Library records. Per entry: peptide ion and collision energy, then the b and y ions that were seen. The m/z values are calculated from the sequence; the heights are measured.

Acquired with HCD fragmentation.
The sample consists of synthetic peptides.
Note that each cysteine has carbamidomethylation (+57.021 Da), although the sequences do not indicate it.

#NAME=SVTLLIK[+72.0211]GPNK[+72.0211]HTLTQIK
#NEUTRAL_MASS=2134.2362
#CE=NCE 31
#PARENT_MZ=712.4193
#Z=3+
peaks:
147.113 (int. 20) <y1>
187.108 (int. 46) <b2>
260.197 (int. 15) <y2>
288.155 (int. 49) <b3>
388.255 (int. 6) <y3>
401.239 (int. 22) <b4>
489.303 (int. 10) <y4>
491.303 (int. 1) <b9^2>
514.324 (int. 11) <b5>
520.809 (int. 1) <y8^2>
577.830 (int. 2) <y9^2>
602.387 (int. 3) <y5>
626.356 (int. 20) <y10^2>
627.408 (int. 4) <b6>
654.867 (int. 96) <y11^2>
703.435 (int. 10) <y6>
754.925 (int. 100) <y12^2>
767.435 (int. 1) <b13^2>
811.467 (int. 48) <y13^2>
827.524 (int. 4) <b7>
840.494 (int. 17) <y7>
868.009 (int. 38) <y14^2>
924.551 (int. 9) <y15^2>
975.075 (int. 7) <y16^2>
995.073 (int. 1) <b17^2>
1040.610 (int. 5) <y8>
1154.653 (int. 1) <y9>
1251.706 (int. 12) <y10>
1308.727 (int. 41) <y11>
1508.843 (int. 6) <y12>

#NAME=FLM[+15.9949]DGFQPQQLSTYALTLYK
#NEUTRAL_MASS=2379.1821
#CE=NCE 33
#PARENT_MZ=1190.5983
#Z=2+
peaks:
147.113 (int. 27) <y1>
261.160 (int. 32) <b2>
310.176 (int. 36) <y2>
408.195 (int. 32) <b3>
423.260 (int. 22) <y3>
523.222 (int. 18) <b4>
524.308 (int. 39) <y4>
580.244 (int. 15) <b5>
637.392 (int. 26) <y5>
708.429 (int. 24) <y6>
855.371 (int. 28) <b7>
871.492 (int. 23) <y7>
972.540 (int. 17) <y8>
1059.572 (int. 23) <y9>
1428.773 (int. 13) <y12>
1525.826 (int. 100) <y13>

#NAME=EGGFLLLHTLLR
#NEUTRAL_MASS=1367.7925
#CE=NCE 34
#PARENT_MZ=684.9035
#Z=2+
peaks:
175.119 (int. 29) <y1>
187.071 (int. 4) <b2>
244.093 (int. 19) <b3>
288.203 (int. 8) <y2>
376.742 (int. 6) <y6^2>
391.161 (int. 16) <b4>
401.287 (int. 9) <y3>
433.285 (int. 4) <y7^2>
489.827 (int. 10) <y8^2>
502.335 (int. 31) <y4>
504.245 (int. 10) <b5>
563.361 (int. 4) <y9^2>
591.872 (int. 5) <y10^2>
617.329 (int. 4) <b6>
620.382 (int. 5) <y11^2>
639.394 (int. 93) <y5>
752.478 (int. 100) <y6>
865.562 (int. 94) <y7>
978.646 (int. 44) <y8>
1125.714 (int. 6) <y9>
1182.736 (int. 5) <y10>